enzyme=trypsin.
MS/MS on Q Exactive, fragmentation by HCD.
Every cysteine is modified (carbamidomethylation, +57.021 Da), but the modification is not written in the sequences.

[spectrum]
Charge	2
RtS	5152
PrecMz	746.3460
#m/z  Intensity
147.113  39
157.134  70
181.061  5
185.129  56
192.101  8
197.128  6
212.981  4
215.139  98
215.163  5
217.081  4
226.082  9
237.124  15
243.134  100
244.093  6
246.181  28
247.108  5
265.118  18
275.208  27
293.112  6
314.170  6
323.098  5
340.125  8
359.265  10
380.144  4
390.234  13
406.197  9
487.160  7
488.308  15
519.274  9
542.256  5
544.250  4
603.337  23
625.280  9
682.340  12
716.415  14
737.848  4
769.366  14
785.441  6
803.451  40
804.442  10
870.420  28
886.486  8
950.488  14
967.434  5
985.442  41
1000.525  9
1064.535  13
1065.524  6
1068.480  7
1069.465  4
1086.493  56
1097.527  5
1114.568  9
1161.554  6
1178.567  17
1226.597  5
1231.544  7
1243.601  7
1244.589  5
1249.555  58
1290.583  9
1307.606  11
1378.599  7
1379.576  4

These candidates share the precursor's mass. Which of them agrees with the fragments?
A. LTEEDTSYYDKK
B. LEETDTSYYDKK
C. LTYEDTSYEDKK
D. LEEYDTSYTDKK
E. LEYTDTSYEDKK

The answer is E. Matched b and y ions: 5 for A, 7 for B, 10 for C, 7 for D and 14 for E.

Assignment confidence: 0.99
Peak identities: {"b2": 243.134, "a2": 215.139, "y10": 1249.555, "y9": 1086.493, "y8": 985.442, "y1": 147.113, "y7": 870.420, "y2": 275.208, "int(YT)": 265.118, "int(YT-CO)": 237.124, "y6": 769.366, "y3": 390.234, "y5": 682.340, "b3": 406.197, "y10++": 625.280, "y4": 519.274, "y11": 1378.599, "y10-H2O": 1231.544, "y9-H2O": 1068.480, "int(EY)": 293.112, "y8-H2O": 967.434, "int(YT-H2O)": 247.108, "int(TD)": 217.081, "int(YTD)": 380.144, "y9-NH3": 1069.465}